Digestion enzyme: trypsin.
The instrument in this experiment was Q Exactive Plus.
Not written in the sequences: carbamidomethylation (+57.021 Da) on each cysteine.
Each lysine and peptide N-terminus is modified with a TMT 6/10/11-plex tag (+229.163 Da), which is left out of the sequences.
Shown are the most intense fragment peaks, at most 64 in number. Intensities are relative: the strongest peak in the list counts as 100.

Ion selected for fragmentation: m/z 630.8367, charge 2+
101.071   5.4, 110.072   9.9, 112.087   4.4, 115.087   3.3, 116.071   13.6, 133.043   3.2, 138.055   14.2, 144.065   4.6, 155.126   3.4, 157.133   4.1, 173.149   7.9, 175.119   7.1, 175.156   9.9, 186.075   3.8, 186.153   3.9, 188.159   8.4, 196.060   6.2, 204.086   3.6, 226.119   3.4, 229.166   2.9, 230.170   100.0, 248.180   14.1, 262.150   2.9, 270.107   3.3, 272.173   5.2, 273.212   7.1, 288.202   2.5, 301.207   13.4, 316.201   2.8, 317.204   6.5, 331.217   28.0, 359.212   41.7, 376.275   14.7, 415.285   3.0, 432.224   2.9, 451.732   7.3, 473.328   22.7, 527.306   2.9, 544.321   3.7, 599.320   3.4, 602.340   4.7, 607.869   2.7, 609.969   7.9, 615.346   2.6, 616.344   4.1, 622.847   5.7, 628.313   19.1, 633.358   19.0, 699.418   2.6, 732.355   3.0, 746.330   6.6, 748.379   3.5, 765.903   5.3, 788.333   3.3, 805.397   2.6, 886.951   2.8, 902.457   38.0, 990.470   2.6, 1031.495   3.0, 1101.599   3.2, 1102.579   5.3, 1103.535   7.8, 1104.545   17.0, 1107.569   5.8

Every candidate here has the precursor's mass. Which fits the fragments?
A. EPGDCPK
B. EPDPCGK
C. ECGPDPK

Candidate A.

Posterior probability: 99%
Assigned peaks: cleaved tag 230.170, b1 359.212, y6 902.457, a1 331.217, y2 473.328, b4 628.313, y3 633.358, y1 376.275, y6^2 451.732, y4 748.379, internal PGD 270.107, b5 788.333, imm(C(cam)) 133.043, y5 805.397, y3-18 615.346